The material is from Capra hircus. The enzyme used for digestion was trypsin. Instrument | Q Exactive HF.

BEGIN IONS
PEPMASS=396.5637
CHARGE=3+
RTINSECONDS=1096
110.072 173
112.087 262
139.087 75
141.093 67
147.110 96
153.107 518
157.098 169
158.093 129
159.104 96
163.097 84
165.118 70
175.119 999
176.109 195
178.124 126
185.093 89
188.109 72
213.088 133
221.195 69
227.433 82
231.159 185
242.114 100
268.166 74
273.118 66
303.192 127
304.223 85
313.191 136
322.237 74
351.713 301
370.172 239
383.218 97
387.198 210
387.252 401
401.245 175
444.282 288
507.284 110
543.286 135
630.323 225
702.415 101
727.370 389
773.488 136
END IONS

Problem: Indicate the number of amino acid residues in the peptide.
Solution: 8 residues in total.

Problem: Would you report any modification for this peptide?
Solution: Yes, the peptide carries an iTRAQ 8-plex tag on the N-terminus.

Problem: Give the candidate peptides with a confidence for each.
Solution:
1. (itraq8)-RPSGVPDR, 99%

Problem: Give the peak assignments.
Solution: 175.119 (y1), 387.198 (y3), 543.286 (y5), 630.323 (y6), 727.370 (y7), 231.159 (b1^2), 702.415 (b4), 351.713 (b4^2), 401.245 (b5^2), 507.284 (b7^2), 158.093 (y1-NH3), 273.118 (y2-NH3), 370.172 (y3-NH3), 157.098 (int(GV)), 185.093 (int(PS)), 213.088 (int(PD)), 242.114 (int(PSG)), 112.087 (R-NH3 immonium)

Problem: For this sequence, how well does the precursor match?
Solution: Theoretical m/z = 396.5648, thus error = -2.7 ppm.

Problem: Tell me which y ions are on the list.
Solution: y1, y3, y5, y6 and y7.

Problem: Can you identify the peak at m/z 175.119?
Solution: Assignment for m/z 175.119: y1, i.e. the last residue (R), charge 1+.

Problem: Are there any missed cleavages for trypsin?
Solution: No site was missed.